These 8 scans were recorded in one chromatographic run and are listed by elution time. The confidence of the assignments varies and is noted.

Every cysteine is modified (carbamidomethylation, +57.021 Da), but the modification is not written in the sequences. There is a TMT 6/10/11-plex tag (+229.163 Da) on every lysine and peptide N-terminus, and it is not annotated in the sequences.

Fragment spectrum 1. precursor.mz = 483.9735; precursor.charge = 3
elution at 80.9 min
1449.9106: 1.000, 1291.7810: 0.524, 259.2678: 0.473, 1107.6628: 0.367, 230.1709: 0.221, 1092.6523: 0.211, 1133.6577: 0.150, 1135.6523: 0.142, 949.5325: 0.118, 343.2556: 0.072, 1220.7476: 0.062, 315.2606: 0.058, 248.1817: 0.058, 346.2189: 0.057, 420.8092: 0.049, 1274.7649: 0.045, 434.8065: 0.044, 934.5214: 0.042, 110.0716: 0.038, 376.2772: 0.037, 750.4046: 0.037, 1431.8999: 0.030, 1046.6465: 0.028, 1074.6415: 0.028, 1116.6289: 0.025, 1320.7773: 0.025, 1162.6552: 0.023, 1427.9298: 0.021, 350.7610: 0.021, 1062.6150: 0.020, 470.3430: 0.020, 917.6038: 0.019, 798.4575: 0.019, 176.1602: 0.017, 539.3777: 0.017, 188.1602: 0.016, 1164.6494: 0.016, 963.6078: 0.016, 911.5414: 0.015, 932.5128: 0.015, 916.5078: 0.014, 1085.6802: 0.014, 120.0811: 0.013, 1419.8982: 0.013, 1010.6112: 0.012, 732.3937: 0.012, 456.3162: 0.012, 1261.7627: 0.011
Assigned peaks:
p: 1449.9106
y8: 1107.6628
tag ion: 230.1709
b1: 343.2556
a1: 315.2606
y1: 376.2772
a8: 1046.6465
b8: 1074.6415
y5: 798.4575
b3: 539.3777
y6: 911.5414
y7: 1010.6112
Top hit: LPVIASLEK with a sodium ion in place of a proton (+21.982 Da) (unlocalised), probability 0.40

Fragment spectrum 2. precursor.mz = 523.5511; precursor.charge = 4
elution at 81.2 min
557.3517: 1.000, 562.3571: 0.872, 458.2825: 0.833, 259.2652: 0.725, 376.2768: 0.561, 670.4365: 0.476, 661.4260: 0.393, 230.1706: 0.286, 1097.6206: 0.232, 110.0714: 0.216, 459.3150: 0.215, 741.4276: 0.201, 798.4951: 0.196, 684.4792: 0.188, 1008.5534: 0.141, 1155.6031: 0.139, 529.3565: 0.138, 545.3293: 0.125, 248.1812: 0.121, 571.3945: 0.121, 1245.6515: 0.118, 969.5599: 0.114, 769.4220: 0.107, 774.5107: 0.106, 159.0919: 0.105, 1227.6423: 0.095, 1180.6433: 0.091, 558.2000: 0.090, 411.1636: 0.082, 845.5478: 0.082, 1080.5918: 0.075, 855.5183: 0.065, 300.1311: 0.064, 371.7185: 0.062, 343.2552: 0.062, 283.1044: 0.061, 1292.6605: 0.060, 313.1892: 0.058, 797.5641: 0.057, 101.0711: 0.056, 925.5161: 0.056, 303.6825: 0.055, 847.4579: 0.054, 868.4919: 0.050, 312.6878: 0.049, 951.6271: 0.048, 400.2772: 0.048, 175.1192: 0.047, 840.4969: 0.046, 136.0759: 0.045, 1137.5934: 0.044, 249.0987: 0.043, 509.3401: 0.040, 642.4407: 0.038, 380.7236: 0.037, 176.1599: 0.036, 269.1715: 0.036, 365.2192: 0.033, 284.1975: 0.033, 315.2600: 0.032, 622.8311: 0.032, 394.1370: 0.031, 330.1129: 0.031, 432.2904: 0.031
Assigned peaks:
b3: 557.3517
y2: 562.3571
b2: 458.2825
y1: 376.2768
b4: 670.4365
y3: 661.4260
tag ion: 230.1706
b8: 1097.6206
b5: 798.4951
a3: 529.3565
y2-NH3: 545.3293
b7: 969.5599
y4: 774.5107
immonium W: 159.0919
y5: 845.5478
b8-NH3: 1080.5918
b6: 855.5183
internal QGN: 300.1311
b1: 343.2552
immonium Q: 101.0711
a4: 642.4407
internal ALV: 284.1975
a1: 315.2600
Top hit: IDVIQGNQM(+15.99)ALVWK with an M+2 precursor, probability 0.99

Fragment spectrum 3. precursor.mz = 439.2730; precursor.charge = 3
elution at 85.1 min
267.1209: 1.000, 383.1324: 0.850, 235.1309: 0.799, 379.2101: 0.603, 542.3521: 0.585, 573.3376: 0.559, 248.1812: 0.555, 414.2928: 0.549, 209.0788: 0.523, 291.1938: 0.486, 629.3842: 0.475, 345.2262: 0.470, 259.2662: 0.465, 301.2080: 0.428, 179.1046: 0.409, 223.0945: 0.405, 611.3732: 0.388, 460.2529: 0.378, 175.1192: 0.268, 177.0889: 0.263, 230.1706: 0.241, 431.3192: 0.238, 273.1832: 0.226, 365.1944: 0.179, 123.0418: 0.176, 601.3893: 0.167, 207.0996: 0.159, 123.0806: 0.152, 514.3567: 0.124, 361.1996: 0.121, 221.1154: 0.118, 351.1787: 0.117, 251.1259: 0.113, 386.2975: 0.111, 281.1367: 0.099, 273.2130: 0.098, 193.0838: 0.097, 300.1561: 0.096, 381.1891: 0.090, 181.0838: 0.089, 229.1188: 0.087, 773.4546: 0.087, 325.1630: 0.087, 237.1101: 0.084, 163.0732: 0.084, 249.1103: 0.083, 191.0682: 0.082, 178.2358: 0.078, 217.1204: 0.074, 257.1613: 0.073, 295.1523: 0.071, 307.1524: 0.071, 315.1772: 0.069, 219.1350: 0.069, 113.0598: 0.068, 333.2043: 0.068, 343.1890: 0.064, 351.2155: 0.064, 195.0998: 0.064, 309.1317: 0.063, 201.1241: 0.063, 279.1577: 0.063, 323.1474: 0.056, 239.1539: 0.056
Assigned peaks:
b3: 542.3521
y5: 573.3376
b2: 414.2928
b4: 629.3842
y3: 345.2262
b1: 301.2080
b4-H2O: 611.3732
y4: 460.2529
y1: 175.1192
tag ion: 230.1706
a4: 601.3893
a3: 514.3567
a2: 386.2975
a1: 273.2130
internal LDA: 300.1561
y7: 773.4546
y2-NH3: 257.1613
Top hit: ALQSILDAVR with an M+1 precursor, probability 0.99

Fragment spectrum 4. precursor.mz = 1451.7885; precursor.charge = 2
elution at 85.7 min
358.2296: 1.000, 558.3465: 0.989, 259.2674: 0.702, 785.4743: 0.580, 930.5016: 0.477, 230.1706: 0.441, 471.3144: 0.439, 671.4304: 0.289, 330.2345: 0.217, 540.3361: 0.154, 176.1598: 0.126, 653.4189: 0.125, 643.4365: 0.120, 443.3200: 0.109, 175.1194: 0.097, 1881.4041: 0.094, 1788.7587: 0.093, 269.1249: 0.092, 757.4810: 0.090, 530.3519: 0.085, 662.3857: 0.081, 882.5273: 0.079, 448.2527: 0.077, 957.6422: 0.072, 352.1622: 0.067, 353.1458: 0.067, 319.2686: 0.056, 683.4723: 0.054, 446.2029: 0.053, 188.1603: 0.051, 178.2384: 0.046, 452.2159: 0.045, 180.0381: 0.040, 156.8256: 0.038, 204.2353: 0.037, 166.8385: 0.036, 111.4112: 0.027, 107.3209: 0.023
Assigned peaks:
b1: 358.2296
b3: 558.3465
b5: 785.4743
y9: 930.5016
tag ion: 230.1706
b2: 471.3144
b4: 671.4304
a1: 330.2345
b3-H2O: 540.3361
b4-H2O: 653.4189
a4: 643.4365
a2: 443.3200
y1: 175.1194
internal NPG: 269.1249
a5: 757.4810
a3: 530.3519
y6: 662.3857
b6: 882.5273
y4: 448.2527
Top hit: QISINPGDTVVFSSSPIPGNTISVSR with an M+1 precursor, probability 0.90

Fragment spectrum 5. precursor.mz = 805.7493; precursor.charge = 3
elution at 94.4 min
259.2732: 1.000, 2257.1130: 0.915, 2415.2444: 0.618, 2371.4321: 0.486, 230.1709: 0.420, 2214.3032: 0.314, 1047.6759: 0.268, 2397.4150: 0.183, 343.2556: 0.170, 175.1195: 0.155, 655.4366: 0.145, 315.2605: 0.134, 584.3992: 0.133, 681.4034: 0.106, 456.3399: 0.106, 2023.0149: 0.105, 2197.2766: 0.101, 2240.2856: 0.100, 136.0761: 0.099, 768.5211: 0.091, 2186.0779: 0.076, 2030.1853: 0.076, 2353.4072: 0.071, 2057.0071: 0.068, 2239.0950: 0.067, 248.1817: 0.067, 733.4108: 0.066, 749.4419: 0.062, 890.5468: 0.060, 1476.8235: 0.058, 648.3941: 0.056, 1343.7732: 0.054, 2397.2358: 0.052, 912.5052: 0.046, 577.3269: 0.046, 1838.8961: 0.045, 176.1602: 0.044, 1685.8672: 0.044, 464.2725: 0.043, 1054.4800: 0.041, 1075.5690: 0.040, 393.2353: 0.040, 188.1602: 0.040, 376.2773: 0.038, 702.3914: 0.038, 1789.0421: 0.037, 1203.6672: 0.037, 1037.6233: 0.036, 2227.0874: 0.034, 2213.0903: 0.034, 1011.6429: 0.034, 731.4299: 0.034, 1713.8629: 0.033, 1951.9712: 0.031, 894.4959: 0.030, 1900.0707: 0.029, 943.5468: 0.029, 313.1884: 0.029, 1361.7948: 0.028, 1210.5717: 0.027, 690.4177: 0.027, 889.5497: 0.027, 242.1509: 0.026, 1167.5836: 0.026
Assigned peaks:
p: 2415.2444
tag ion: 230.1709
y1: 175.1195
y19: 2023.0149
immonium Y: 136.0761
b17: 2057.0071
b5: 749.4419
b4: 648.3941
b6: 912.5052
y17: 1838.8961
a13: 1685.8672
b2: 464.2725
b7: 1075.5690
b1: 393.2353
y7: 702.3914
b5-H2O: 731.4299
b13: 1713.8629
y18: 1951.9712
b6-H2O: 894.4959
y12-NH3: 1210.5717
Top hit: YALATYYLLSSSEASANLAR plus a sodium ion in place of a proton (+21.982 Da), site not determined, probability 0.40

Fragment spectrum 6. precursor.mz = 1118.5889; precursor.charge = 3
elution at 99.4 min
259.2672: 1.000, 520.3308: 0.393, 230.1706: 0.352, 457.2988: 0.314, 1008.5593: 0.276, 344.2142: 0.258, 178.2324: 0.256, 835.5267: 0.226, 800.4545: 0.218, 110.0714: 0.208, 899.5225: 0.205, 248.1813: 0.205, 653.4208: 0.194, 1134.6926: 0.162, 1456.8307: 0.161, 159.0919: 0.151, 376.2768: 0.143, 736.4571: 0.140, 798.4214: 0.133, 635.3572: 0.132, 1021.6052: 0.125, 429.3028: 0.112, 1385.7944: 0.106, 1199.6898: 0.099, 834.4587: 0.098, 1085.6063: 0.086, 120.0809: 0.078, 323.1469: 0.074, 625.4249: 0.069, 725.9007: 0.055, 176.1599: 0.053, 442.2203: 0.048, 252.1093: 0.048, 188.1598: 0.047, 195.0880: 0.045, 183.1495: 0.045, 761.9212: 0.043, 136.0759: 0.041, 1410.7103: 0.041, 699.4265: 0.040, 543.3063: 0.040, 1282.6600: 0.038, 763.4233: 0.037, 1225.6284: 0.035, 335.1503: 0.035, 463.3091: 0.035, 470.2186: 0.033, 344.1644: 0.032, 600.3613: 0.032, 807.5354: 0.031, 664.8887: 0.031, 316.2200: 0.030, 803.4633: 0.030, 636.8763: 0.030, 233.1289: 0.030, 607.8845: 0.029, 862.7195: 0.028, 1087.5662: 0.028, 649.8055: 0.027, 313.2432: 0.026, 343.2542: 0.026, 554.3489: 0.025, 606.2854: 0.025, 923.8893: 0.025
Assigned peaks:
y3: 520.3308
tag ion: 230.1706
b2: 457.2988
y7: 1008.5593
b1: 344.2142
b6-CH4SO: 835.5267
b5: 800.4545
immonium H: 110.0714
b6: 899.5225
b4: 653.4208
b8-CH4SO: 1134.6926
b12-CH4SO: 1456.8307
immonium W: 159.0919
y1: 376.2768
b5-CH4SO: 736.4571
y5: 798.4214
y4: 635.3572
b7-CH4SO: 1021.6052
a2: 429.3028
b11-CH4SO: 1385.7944
b13(2+): 834.4587
b7: 1085.6063
immonium F: 120.0809
internal HGGA: 323.1469
a4: 625.4249
internal HGG: 252.1093
internal HG: 195.0880
immonium Y: 136.0759
y2: 463.3091
internal PVM(+15.99): 344.1644
a1: 316.2200
b3: 554.3489
Top hit: NLPVM(+15.99)VWIHGGAFYLGAGSEPLYDGSK with an M+1 precursor, probability 0.99

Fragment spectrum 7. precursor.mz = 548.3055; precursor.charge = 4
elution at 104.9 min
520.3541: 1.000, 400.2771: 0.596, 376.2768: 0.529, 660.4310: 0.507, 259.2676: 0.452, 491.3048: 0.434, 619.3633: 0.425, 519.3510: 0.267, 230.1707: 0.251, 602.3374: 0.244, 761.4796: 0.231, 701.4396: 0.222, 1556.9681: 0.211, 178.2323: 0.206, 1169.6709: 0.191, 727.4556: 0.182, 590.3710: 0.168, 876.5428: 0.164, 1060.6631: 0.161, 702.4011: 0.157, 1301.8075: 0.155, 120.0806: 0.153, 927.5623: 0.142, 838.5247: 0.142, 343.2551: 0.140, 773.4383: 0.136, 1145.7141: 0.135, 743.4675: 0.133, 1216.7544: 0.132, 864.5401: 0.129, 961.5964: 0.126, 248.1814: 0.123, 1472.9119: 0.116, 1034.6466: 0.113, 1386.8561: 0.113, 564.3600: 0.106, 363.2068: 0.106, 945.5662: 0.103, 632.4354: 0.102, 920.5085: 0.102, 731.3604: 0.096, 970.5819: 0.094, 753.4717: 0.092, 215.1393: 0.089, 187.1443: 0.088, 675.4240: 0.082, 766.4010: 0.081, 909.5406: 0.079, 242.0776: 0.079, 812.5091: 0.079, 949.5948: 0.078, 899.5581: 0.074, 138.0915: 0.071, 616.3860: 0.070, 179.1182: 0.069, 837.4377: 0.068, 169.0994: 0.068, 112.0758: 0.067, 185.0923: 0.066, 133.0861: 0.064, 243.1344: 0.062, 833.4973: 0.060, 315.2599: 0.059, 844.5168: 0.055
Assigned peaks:
a3 isotope: 520.3541
b2: 400.2771
y1: 376.2768
b4: 660.4310
y2: 491.3048
y3: 619.3633
a3: 519.3510
tag ion: 230.1707
y3-NH3: 602.3374
b5: 761.4796
y4-CH4SO: 702.4011
immonium F: 120.0806
b1: 343.2551
y5-CH4SO: 773.4383
b5-H2O: 743.4675
b7-H2O: 945.5662
a4: 632.4354
y6-CH4SO: 920.5085
y4: 766.4010
y5: 837.4377
a1: 315.2599
b6-H2O: 844.5168
Top hit: LGFITTTLEFAM(+15.99)QDK with an M+1 precursor, probability 0.99

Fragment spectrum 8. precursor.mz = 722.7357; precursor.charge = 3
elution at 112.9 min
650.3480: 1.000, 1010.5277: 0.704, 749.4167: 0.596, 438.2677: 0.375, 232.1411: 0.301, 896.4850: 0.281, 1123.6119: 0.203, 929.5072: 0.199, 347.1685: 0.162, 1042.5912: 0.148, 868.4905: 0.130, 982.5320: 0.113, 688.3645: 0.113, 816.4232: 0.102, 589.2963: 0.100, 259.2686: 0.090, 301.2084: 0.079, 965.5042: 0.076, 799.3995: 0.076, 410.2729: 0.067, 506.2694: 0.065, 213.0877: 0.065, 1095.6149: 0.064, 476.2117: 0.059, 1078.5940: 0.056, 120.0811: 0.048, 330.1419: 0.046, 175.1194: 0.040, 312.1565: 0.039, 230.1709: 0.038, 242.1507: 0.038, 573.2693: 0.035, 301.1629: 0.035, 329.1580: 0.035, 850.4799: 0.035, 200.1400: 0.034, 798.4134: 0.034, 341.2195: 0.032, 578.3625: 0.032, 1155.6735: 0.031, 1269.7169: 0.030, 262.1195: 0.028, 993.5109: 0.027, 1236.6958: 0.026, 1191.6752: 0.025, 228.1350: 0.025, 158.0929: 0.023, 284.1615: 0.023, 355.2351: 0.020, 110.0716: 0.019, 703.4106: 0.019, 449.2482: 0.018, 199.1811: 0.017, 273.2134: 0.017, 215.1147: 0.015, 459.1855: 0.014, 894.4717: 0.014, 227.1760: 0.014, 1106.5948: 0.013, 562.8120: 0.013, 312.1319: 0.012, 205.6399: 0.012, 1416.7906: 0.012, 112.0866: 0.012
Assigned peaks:
b4: 650.3480
b7: 1010.5277
b5: 749.4167
b2: 438.2677
y2: 232.1411
b6: 896.4850
b8: 1123.6119
y8: 929.5072
y3: 347.1685
y9: 1042.5912
a6: 868.4905
a7: 982.5320
y6: 688.3645
y7: 816.4232
y5: 589.2963
b1: 301.2084
y7-NH3: 799.3995
a2: 410.2729
internal PD: 213.0877
a8: 1095.6149
y4: 476.2117
immonium F: 120.0811
y3-NH3: 330.1419
y1: 175.1194
internal PDV: 312.1565
tag ion: 230.1709
internal LQ: 242.1507
internal PDVFN: 573.2693
y3-H2O: 329.1580
internal NI-CO: 200.1400
y7-H2O: 798.4134
internal NIL: 341.2195
y10: 1155.6735
y11: 1269.7169
internal FN: 262.1195
b7-NH3: 993.5109
b9: 1236.6958
internal NI: 228.1350
y1-NH3: 158.0929
internal LLQ: 355.2351
immonium H: 110.0716
internal IL-CO: 199.1811
a1: 273.2134
y2-NH3: 215.1147
y4-NH3: 459.1855
internal IL: 227.1760
b8-NH3: 1106.5948
y12: 1416.7906
immonium R-NH3: 112.0866
Top hit: AHPDVFNILLQVLEDGR with an M+1 precursor, probability 0.99

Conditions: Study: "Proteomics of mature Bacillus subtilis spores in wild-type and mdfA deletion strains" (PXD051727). Sample organism: Bacillus subtilis PY79. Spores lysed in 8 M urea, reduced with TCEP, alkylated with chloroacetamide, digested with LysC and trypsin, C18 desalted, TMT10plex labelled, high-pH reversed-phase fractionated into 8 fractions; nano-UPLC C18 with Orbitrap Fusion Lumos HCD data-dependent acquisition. Sample details: strain: PY79; material: mature spores; extract: high pH reversed-phase peptide fraction; fraction: 7. The enzyme used for digestion was trypsin.